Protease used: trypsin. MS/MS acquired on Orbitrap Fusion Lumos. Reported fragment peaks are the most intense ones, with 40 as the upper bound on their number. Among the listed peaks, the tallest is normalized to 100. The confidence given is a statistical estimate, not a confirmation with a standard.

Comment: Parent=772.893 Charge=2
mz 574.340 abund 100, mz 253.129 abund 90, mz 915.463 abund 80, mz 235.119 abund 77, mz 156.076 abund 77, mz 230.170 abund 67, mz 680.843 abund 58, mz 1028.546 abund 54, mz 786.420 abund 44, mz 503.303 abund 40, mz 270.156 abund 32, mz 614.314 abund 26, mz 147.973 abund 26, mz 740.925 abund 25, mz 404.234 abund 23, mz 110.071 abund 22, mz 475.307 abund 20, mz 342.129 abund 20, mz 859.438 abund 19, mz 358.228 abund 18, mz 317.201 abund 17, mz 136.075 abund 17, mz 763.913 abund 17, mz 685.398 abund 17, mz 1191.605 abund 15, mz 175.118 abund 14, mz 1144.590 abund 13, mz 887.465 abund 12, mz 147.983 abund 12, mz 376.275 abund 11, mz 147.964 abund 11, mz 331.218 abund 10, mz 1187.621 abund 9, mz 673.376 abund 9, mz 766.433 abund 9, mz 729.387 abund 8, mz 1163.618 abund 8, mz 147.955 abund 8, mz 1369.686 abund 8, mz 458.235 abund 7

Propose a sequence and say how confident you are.
[TMT6plex]-SSVAPDELYTPH (high)

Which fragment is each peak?
b4 = 574.340 | y2 = 253.129 | b7 = 915.463 | y2-18 = 235.119 | y1 = 156.076 | tag ion = 230.170 | b8 = 1028.546 | b6 = 786.420 | b3 = 503.303 | b2 = 404.234 | H immonium = 110.071 | a3 = 475.307 | PDE internal = 342.129 | b1 = 317.201 | Y immonium = 136.075 | b9 = 1191.605 | a7 = 887.465 | a9 = 1163.618

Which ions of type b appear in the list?
b1, b2, b3, b4, b6, b7, b8 and b9.

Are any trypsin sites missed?
Missed sites: 0.

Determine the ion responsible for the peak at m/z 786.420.
Ion: b6. m/z: 786.420. Corresponds to the first 6 residues (SSVAPD), charge 1+.